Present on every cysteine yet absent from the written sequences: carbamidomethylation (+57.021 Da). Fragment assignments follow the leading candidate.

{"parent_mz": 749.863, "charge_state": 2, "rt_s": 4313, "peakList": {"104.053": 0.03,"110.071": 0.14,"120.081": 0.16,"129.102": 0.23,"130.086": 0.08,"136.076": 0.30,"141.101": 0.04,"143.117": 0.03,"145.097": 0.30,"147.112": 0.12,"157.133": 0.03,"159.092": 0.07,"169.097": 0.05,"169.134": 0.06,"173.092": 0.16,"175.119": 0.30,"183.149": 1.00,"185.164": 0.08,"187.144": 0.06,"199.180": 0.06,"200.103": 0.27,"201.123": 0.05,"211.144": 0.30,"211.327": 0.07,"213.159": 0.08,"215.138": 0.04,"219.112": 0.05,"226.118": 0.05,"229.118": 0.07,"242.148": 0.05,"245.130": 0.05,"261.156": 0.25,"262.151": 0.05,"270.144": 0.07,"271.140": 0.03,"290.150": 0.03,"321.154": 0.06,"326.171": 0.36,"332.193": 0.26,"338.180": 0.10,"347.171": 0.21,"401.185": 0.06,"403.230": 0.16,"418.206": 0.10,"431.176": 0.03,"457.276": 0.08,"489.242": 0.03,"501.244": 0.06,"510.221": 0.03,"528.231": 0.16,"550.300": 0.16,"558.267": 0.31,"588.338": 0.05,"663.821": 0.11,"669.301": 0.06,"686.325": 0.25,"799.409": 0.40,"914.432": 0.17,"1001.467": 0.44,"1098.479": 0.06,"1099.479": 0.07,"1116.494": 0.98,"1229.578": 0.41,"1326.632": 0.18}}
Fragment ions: 175.12 = y1, 338.18 = y2, 501.24 = y3, 558.27 = y4, 686.33 = y5, 799.41 = y6, 914.43 = y7, 1001.47 = y8, 1116.49 = y9, 1229.58 = y10, 1326.63 = y11, 663.82 = y11^2, 173.09 = b2, 270.14 = b3, 321.15 = y2-17, 669.30 = y5-17, 1098.48 = y9-18, 145.10 = a2, 242.15 = a3, 141.10 = internal AP-28, 169.10 = internal AP, 183.15 = internal PL-28, 201.12 = internal LN[Deamidated]-28, 211.14 = internal PL, 229.12 = internal LN[Deamidated], 326.17 = internal PLN[Deamidated], 431.18 = internal LN[Deamidated]SD, 528.23 = internal PLN[Deamidated]SD, 136.08 = imm. Y, 1099.48 = y9-18 iso1
Matches: {"TAPLN[Deamidated]SDLQGYYR": 0.99}
Calculated monoisotopic mass: 1497.7100 Da
Explained intensity: 68%
Cleavages seen: 11 of 12
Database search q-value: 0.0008
Measured neutral mass: 1497.711 Da
Residues whose order the peaks leave open: T1-A2

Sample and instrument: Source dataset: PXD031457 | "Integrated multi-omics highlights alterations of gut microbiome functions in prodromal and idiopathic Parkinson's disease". The digest was prepared with trypsin. Instrument: Q Exactive HF.